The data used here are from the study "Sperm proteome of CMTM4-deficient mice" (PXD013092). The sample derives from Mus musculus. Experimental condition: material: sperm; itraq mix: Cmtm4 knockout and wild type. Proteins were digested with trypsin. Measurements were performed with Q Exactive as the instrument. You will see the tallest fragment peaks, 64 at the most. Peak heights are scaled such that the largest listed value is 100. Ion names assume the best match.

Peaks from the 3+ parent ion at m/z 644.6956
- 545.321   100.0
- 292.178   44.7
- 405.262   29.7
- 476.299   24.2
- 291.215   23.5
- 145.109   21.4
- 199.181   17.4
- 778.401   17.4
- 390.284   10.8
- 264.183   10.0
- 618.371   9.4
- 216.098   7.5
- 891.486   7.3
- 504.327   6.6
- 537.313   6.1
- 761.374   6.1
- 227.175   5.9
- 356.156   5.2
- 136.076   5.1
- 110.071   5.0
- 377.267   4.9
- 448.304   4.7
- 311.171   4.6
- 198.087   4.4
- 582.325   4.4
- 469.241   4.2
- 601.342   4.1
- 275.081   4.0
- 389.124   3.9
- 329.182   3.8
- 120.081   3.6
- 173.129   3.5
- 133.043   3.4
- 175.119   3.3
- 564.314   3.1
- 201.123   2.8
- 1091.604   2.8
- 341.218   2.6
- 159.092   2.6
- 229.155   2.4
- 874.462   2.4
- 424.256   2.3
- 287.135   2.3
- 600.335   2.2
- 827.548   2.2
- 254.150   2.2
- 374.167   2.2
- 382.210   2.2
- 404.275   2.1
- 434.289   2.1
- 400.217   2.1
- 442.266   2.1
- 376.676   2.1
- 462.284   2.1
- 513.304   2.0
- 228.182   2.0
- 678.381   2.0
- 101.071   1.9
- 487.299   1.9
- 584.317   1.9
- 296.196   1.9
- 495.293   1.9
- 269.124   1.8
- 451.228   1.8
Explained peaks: imm(Q) (101.07), imm(C(cam)) (133.04), whole tag (145.11), a2 (199.18), b2 (227.18), int NTA-18 (269.12), int NTA (287.14), y1 (291.22), int INT-18 (311.17), int INT (329.18), b3 (341.22), int NTAS (374.17), int C(cam)NN (389.12), y2 (390.28), int INTA (400.22), b4-18 (424.26), b4 (442.27), y3-17 (487.30), b5-18 (495.29), y3 (504.33), b5 (513.30), b6-18 (582.33), b6 (600.34), y4-17 (601.34), y4 (618.37), y5-17 (761.37), y5 (778.40), y6-17 (874.46), y6 (891.49), y8 (1091.60)
Sequence: IINTASIQSLIC(cam)NNVK(itraq4) - very high, 99%
PTMs: carbamidomethylation on C12 and an iTRAQ 4-plex tag on K16
Share of listed intensity explained: 37%
Bonds covered: 12 of 15
Protein match: Prostaglandin G/H synthase 2 (Ptgs2, Q05769)
Taxon: Mus musculus
Measured neutral mass: 1931.065 Da
Residues whose order the peaks leave open: I7-Q8, S9-L10